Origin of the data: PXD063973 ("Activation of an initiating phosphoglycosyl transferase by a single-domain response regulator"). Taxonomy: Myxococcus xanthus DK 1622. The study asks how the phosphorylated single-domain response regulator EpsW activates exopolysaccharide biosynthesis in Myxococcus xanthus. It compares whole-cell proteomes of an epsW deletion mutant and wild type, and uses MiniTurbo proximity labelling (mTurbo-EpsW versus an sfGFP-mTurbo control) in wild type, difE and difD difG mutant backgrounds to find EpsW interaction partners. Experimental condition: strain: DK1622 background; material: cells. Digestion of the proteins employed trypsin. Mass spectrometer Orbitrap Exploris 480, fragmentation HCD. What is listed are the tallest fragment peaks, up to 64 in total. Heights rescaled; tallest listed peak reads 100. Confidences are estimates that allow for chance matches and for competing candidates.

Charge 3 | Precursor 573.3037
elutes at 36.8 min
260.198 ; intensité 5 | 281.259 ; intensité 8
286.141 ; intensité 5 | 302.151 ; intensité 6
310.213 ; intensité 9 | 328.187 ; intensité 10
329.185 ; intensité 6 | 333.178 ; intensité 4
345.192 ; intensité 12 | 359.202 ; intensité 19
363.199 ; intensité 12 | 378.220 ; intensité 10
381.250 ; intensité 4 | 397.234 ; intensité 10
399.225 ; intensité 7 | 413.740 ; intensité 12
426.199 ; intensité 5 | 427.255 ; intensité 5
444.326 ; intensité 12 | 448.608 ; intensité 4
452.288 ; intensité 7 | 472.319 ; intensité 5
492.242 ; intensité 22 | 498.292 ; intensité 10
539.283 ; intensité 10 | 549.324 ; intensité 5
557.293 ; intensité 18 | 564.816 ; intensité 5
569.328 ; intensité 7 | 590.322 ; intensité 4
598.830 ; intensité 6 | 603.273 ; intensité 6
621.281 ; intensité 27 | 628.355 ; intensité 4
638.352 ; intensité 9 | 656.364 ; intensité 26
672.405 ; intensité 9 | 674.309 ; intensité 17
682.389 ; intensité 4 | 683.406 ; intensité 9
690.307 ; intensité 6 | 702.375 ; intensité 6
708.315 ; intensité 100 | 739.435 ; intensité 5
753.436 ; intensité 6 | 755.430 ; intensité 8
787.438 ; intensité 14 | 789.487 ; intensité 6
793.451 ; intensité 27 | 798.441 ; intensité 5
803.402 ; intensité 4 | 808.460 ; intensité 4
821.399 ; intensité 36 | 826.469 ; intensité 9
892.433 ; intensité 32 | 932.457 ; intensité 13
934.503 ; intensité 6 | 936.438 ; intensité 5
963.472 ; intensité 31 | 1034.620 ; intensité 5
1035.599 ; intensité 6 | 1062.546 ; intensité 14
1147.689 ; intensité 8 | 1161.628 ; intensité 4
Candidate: SAAVDLVVAAISEESTR, 99%
Mods: none
Elemental formula: C72H124N20O28
Calculated mass: 1716.8894 Da
Share of listed intensity explained: 58%
Residues whose order the peaks leave open: S1-V4, D5-L6, S15-R17
Identified fragments:
363.199,y3
492.242,y4
621.281,y5
708.315,y6
821.399,y7
892.433,y8
963.472,y9
1062.546,y10
1161.628,y11
329.185,b4
557.293,b6
656.364,b7
755.430,b8
826.469,b9
345.192,y3-H2O
603.273,y5-H2O
690.307,y6-H2O
803.402,y7-H2O
426.199,b5-H2O
539.283,b6-H2O
638.352,b7-H2O
808.460,b9-H2O
286.141,int(AVD)
328.187,int(VDL)
399.225,int(AVDL)
427.255,int(VDLV)